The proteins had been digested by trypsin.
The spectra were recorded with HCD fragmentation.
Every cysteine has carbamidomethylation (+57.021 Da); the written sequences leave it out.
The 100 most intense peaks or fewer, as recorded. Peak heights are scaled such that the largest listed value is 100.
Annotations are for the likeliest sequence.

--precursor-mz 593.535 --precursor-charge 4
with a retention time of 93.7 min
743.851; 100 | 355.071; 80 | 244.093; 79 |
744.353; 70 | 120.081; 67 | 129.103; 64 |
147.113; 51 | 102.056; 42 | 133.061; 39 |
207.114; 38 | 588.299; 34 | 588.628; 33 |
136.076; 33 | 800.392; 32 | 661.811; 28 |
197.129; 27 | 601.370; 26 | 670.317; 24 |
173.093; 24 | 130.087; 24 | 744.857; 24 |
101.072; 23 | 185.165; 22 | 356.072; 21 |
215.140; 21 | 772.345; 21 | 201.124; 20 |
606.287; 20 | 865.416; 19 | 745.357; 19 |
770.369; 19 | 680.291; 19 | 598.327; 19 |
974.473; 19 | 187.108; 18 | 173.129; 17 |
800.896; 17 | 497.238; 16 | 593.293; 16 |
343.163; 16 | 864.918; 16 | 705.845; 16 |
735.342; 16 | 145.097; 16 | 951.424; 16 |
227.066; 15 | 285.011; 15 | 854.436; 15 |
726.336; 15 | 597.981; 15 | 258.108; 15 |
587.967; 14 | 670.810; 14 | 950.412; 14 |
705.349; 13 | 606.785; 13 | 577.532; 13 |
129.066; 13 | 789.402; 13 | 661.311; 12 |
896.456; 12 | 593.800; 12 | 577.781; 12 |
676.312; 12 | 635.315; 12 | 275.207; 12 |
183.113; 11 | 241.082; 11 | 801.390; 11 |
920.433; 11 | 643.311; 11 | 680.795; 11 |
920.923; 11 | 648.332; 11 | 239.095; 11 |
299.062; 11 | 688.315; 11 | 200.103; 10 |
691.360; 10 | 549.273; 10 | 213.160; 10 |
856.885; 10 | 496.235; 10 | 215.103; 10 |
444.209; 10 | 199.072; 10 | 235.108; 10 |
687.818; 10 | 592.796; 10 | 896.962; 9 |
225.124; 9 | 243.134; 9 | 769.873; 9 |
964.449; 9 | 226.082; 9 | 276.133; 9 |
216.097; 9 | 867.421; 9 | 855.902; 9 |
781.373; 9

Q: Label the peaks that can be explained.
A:
147.113	y1+
275.207	y2+
601.370	y6+
201.124	y6+++
606.287	y11++
670.317	y12++
743.851	y13++
496.235	y13+++
800.392	y14++
864.918	y15++
964.449	y17++
244.093	b2+
343.163	b3+
444.209	b4+
643.311	b6+
772.345	b7+
129.103	y1-H2O+
130.087	y1-NH3+
661.311	y12-H2O++
661.811	y12-NH3++
735.342	y13-NH3++
855.902	y15-H2O++
920.433	y16-NH3++
226.082	b2-H2O+
227.066	b2-NH3+
497.238	b5-H2O+
867.421	b8-H2O+
216.097	a2+
744.353	a7+
101.072	Q immonium
102.056	E immonium
120.081	F immonium
606.785	y11++ iso1
745.357	a7+ iso1
800.896	y14++ iso1
865.416	y15++ iso1

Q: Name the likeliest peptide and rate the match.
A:
1. DQVTAQEIFQDNHEDGPTAKK (prob. 99%)

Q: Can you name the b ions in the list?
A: b2, b3, b4, b6 and b7.